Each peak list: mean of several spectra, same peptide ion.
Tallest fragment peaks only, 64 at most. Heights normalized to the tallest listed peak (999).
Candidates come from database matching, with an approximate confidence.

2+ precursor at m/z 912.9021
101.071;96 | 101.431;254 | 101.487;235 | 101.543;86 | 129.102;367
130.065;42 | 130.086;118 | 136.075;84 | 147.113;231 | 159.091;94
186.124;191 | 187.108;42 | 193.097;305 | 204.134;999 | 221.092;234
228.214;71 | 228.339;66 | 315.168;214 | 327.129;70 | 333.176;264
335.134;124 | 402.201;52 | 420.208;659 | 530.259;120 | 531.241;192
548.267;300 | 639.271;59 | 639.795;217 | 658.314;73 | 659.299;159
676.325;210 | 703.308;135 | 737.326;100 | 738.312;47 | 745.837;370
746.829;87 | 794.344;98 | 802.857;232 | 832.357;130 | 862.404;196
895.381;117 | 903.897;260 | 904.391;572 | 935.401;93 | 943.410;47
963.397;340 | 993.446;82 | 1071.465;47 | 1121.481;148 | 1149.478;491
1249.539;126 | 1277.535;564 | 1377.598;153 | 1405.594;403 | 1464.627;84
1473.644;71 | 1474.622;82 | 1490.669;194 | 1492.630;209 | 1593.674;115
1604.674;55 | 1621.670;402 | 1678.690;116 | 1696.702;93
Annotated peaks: 147.113 y1, 204.134 y2, 333.176 y3, 420.208 y4, 548.267 y5, 676.325 y6, 862.404 y7, 993.446 y8, 639.795 y10++, 1490.669 y12, 745.837 y12++, 802.857 y13++, 221.092 b2, 335.134 b3, 703.308 b6, 832.357 b7, 963.397 b8, 1149.478 b9, 1277.535 b10, 639.271 b10++, 1405.594 b11, 1492.630 b12, 1621.670 b13, 1678.690 b14, 129.102 y1-H2O, 130.086 y1-NH3, 186.124 y2-H2O, 187.108 y2-NH3, 315.168 y3-H2O, 402.201 y4-H2O, 530.259 y5-H2O, 531.241 y5-NH3, 658.314 y6-H2O, 659.299 y6-NH3, 1473.644 y12-NH3, 737.326 y12-NH3++, 794.344 y13-NH3++, 1474.622 b12-H2O, 193.097 a2, 935.401 a8, 1121.481 a9, 1249.539 a10, 1377.598 a11, 1464.627 a12, 1593.674 a13, 903.897 precursor-H2O++, 904.391 precursor-NH3++, 327.129 internal NPD, 101.071 imm. Q, 136.075 imm. Y, 159.091 imm. W
Call: GYNPDREMWQQSEGK, 99%
Modified residues: none; Elemental formula: C77H113N23O27S; Calculated monoisotopic mass: 1823.7897 Da; Intensity explained: 90%; Backbone bonds with an ion: 12 of 14; Residues the ladder does not order: G1-Y2, P4-D5

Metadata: Organism(s): Escherichia coli. Fragment ions were generated by HCD.